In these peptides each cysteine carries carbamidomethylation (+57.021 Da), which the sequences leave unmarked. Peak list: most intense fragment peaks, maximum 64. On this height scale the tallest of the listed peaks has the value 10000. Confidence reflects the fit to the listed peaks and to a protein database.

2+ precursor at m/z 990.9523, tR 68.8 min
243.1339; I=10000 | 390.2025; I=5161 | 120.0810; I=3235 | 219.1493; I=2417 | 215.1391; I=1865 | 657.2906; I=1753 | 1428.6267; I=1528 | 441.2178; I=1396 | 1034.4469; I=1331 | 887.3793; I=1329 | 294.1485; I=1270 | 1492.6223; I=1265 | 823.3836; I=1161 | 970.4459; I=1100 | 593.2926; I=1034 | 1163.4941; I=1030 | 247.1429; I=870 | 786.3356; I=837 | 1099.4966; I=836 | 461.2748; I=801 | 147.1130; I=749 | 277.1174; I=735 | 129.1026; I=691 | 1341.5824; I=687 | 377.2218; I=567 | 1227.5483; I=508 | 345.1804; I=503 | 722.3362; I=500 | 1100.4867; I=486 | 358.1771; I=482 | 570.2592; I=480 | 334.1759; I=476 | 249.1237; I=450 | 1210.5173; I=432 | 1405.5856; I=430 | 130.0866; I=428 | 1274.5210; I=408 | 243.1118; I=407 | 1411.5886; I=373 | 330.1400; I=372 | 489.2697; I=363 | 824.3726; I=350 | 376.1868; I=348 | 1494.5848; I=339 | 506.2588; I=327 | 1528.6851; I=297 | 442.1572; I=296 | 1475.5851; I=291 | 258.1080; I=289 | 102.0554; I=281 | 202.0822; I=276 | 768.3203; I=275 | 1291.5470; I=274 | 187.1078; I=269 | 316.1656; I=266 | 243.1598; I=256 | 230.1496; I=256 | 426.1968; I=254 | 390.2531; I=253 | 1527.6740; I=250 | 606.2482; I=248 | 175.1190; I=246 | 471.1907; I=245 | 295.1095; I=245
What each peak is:
102.06	imm E
120.08	imm F
129.10	y1-18
130.09	y1-17
147.11	y1
187.11	VS internal
202.08	SN internal
215.14	a2
219.15	FV-28 internal
230.15	y2-64
243.13	b2
247.14	FV internal
249.12	FT internal
258.11	QE internal
277.12	y2-17
294.15	y2
295.11	FM[Oxidation] internal
316.17	FVS-18 internal
330.14	SNQ internal
334.18	FVS internal
358.18	EFV-18 internal
376.19	EFV internal
390.20	b3
441.22	y3
461.27	a4
489.27	b4
506.26	y4-64
570.26	y4
593.29	y5-64
657.29	y5
722.34	y6-64
768.32	y6-18
786.34	y6
823.38	y7-64
887.38	y7
970.45	y8-64
1034.45	y8
1099.50	y9-64
1163.49	y9
1227.55	y10-64
1274.52	y10-17
1291.55	y10
1405.59	y11
1428.63	y12-64
1475.59	y12-17
1492.62	y12
Likeliest peptide: LEFVSNQEFTESEFM[Oxidation]K [99%]
Elemental formula: C88H129N19O31S
Mass error: +3.9 ppm
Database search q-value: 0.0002
Protein: RNA polymerase-associated protein RTF1 homolog (RTF1, Q92541)
Organism: Homo sapiens
Residues the ladder does not order: L1-E2

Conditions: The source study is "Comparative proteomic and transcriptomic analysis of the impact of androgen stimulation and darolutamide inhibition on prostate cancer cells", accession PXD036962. The sample derives from Homo sapiens. Experimental condition: strain: VCaP; material: prostate cancer cell line. The protein sample was treated with trypsin for digestion. Fragmentation by HCD; spectra measured on Q Exactive Plus.